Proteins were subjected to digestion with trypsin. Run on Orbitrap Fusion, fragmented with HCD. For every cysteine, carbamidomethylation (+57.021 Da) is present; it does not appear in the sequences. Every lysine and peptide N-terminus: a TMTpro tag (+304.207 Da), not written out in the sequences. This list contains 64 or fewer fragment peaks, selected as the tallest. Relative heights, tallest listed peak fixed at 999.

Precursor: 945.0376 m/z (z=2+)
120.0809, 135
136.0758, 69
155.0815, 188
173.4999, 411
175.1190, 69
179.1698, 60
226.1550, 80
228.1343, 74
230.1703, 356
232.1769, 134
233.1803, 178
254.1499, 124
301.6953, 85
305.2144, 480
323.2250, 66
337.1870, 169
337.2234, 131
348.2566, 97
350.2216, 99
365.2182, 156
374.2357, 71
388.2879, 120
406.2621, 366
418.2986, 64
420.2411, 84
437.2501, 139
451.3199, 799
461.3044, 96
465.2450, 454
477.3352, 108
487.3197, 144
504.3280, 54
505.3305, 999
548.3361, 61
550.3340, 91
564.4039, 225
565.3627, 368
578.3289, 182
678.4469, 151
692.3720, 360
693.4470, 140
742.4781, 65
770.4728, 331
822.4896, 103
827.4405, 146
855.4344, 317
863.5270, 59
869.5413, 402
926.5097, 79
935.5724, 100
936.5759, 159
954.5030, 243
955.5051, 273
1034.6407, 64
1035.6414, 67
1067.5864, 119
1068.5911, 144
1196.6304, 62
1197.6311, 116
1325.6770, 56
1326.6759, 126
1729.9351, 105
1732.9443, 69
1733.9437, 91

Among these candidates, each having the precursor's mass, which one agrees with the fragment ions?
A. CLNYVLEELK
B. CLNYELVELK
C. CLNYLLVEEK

Choice A (CLNYVLEELK).

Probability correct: 99%
Interpreted peaks:
136.0758  imm. Y
305.2144  cleaved tag
437.2501  a(1)
451.3199  y(1)
465.2450  b(1)
550.3340  a(2)
564.4039  y(2)
578.3289  b(2)
692.3720  b(3)
693.4470  y(3)
822.4896  y(4)
827.4405  a(4)
855.4344  b(4)
926.5097  a(5)
935.5724  y(5)
954.5030  b(5)
955.5051  b(5) iso1
1034.6407  y(6)
1035.6414  y(6) iso1
1067.5864  b(6)
1068.5911  b(6) iso1
1196.6304  b(7)
1325.6770  b(8)